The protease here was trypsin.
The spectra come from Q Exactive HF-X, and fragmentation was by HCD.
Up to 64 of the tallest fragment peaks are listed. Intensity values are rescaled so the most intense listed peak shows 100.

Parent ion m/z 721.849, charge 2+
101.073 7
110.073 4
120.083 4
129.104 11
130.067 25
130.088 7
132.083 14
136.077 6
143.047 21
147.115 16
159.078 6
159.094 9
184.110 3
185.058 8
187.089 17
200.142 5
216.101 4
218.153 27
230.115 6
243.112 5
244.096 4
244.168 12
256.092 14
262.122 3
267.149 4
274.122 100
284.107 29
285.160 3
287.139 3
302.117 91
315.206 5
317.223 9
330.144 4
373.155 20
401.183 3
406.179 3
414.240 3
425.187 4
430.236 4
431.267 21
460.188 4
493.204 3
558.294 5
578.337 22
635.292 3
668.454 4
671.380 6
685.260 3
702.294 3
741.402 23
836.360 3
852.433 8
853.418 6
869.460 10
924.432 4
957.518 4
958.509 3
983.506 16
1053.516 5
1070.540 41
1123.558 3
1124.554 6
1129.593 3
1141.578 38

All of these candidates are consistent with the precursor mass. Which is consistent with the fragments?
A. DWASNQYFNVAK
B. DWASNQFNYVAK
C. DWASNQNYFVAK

DWASNQYFNVAK, choice A. The matched b and y ions number 14 for A, 12 for B and 12 for C.

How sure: secure
Ion assignments:
147.115	y1
218.153	y2
317.223	y3
431.267	y4
578.337	y5
741.402	y6
869.460	y7
983.506	y8
1070.540	y9
1141.578	y10
302.117	b2
373.155	b3
460.188	b4
702.294	b6
129.104	y1-H2O
130.088	y1-NH3
200.142	y2-H2O
414.240	y4-NH3
852.433	y7-NH3
1053.516	y9-NH3
1123.558	y10-H2O
1124.554	y10-NH3
284.107	b2-H2O
685.260	b6-NH3
274.122	a2
159.078	int AS
243.112	int NQ
262.122	int FN
285.160	int NVA
330.144	int SNQ
401.183	int ASNQ
406.179	int NQY
425.187	int YFN
101.073	Q immonium
120.083	F immonium
136.077	Y immonium
159.094	W immonium
Another precursor seems to contribute: AGTMTTVHAYTASQALQDAPK [z=3] - b3 230.115, y2 244.168, y3 315.206, y4 430.236, y5 558.294, y6 671.380, y9 957.518, y11 1129.593